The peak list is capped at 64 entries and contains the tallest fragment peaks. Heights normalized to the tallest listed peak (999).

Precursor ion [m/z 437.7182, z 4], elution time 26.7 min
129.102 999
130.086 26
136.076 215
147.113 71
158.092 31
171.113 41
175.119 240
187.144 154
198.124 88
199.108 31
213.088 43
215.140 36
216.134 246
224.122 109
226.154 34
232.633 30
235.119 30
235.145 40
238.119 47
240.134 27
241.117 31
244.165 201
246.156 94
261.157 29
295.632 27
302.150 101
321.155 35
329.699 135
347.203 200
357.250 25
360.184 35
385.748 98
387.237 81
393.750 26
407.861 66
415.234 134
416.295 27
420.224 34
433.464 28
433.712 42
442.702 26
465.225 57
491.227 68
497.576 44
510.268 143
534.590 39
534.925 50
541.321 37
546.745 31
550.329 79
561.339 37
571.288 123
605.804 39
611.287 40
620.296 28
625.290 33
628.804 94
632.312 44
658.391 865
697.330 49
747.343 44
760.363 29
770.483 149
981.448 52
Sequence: KEPHDVRNFDYTAR (high)
PTMs: none | Formula: C76H114N24O24 | Calculated monoisotopic mass: 1746.8438 Da | Precursor mass error: -0.0 ppm | Share of listed intensity explained: 26% | Organism: Mus musculus | Neutral mass: 1746.844 Da | Order not fixed by the main ion series: K1-E2, V6-F9
Matched peaks:
129.102 999 ?
130.086 26 ?
136.076 215 immonium Y
147.113 71 ?
158.092 31 y1-NH3
171.113 41 ?
175.119 240 y1
187.144 154 ?
198.124 88 ?
199.108 31 ?
213.088 43 ?
215.140 36 ?
216.134 246 ?
224.122 109 ?
226.154 34 ?
232.633 30 ?
235.119 30 ?
235.145 40 ?
238.119 47 b4-NH3(2+)
240.134 27 b2-H2O
241.117 31 b2-NH3
244.165 201 ?
246.156 94 y2
261.157 29 ?
295.632 27 b5-NH3(2+)
302.150 101 ?
321.155 35 ?
329.699 135 ?
347.203 200 y3
357.250 25 ?
360.184 35 ?
385.748 98 ?
387.237 81 ?
393.750 26 ?
407.861 66 ?
415.234 134 ?
416.295 27 ?
420.224 34 ?
433.464 28 prec-NH3(4+)
433.712 42 prec-NH3(4+) isotope
442.702 26 ?
465.225 57 y11(3+)
491.227 68 ?
497.576 44 y12(3+)
510.268 143 y4
534.590 39 ?
534.925 50 ?
541.321 37 ?
546.745 31 ?
550.329 79 ?
561.339 37 ?
571.288 123 y9(2+)
605.804 39 ?
611.287 40 b10-NH3(2+)
620.296 28 y10-NH3(2+)
625.290 33 y5
628.804 94 y10(2+)
632.312 44 ?
658.391 865 ?
697.330 49 y11(2+)
747.343 44 ?
760.363 29 ?
770.483 149 ?
981.448 52 ?

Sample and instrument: Organism of origin: Mus musculus. The study asks which proteins bind ARAF in NRAS-mutated mouse melanoma cells. Endogenous ARAF was immunoprecipitated from ARAF-only cells (BRAF and CRAF double knockout, 5 replicates) and from control cells with shRNA knockdown of ARAF (4 replicates). The immune complexes were compared by label-free quantitative LC-MS/MS. Recorded for this sample: strain: NRAS-mutated mouse melanoma cells; material: cultured melanoma cells; medium: HAM F-12 with 10% fetal bovine serum; extract: anti-ARAF immunoprecipitation, on-bead tryptic digest. Digestion of the proteins employed trypsin. Data were collected with HCD fragmentation on Q Exactive HF-X.